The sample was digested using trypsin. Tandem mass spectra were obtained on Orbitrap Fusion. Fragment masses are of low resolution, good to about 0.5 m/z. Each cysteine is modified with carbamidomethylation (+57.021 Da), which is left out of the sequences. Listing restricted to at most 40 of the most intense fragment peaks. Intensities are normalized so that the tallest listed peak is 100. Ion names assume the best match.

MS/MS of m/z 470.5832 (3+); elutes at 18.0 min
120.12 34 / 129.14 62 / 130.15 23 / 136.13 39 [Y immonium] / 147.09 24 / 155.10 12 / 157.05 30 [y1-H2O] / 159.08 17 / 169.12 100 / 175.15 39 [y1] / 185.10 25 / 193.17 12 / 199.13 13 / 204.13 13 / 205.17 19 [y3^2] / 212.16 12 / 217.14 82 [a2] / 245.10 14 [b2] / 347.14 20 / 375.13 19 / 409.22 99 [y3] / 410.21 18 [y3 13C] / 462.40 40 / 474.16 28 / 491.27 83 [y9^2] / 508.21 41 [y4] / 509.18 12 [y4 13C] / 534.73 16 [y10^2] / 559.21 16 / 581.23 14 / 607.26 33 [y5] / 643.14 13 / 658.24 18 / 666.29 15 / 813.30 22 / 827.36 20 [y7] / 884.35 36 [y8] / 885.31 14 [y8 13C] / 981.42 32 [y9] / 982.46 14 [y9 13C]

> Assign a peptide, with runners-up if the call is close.
IMPSPGGYVVPHR
ID confidence: 99%

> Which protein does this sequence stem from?
Programmed cell death protein 4 (Pdcd4, Q9VY91, Drosophila melanogaster), residues 113 to 125; the same sequence is also encoded elsewhere (other genes: 1).

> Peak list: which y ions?
y1, y3, y4, y5, y7, y8, y9 and y10.